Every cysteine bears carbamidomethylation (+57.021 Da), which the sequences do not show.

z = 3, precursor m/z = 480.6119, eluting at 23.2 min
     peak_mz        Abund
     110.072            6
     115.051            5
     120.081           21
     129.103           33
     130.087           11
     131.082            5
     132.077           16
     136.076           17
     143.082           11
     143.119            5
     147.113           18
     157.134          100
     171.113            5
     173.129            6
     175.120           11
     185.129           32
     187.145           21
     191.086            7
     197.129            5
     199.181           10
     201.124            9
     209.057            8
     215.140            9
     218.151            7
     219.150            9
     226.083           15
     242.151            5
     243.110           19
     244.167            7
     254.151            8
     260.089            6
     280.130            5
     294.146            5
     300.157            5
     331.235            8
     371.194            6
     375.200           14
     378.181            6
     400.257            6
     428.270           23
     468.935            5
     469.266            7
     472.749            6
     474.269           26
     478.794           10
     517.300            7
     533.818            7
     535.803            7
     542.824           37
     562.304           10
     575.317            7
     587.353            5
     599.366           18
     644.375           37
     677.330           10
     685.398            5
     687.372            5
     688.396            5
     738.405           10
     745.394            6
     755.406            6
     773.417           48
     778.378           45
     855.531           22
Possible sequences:
#1 NQLGATPIKADLAK - very high
Mods: none | Chemical formula: C63H110N18O20 | Error: -0.4 ppm | Share of listed intensity explained: 30% | Bonds covered: 8 of 13 | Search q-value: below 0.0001 | Residues whose order the peaks leave open: N1-Q2, G4-A5, P7-K9, A10-D11
Fragment matches:
m/z 129.103: y1-H2O
m/z 130.087: y1-NH3
m/z 147.113: y1
m/z 201.124: y2-NH3
m/z 218.151: y2
m/z 226.083: b2-NH3
m/z 242.151: int(LGA)
m/z 243.110: b2
m/z 300.157: int(ADL)
m/z 331.235: y3
m/z 371.194: int(ADLA)
m/z 428.270: y8²⁺
m/z 478.794: y9²⁺
m/z 517.300: y5
m/z 533.818: y11-H2O²⁺
m/z 542.824: y11²⁺
m/z 599.366: y12²⁺
m/z 855.531: y8

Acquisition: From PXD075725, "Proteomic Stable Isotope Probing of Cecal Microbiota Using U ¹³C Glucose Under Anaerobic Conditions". Recorded for this sample: organism: mouse cecal microbiota; treatment: 100% U-13C glucose labelling; medium: deoxygenated M9 medium with 0.3 g/L sodium thioglycolate; setting: anaerobic incubation. Digested with trypsin. The peptide ions were fragmented by HCD; the mass spectrometer was Orbitrap Fusion Lumos.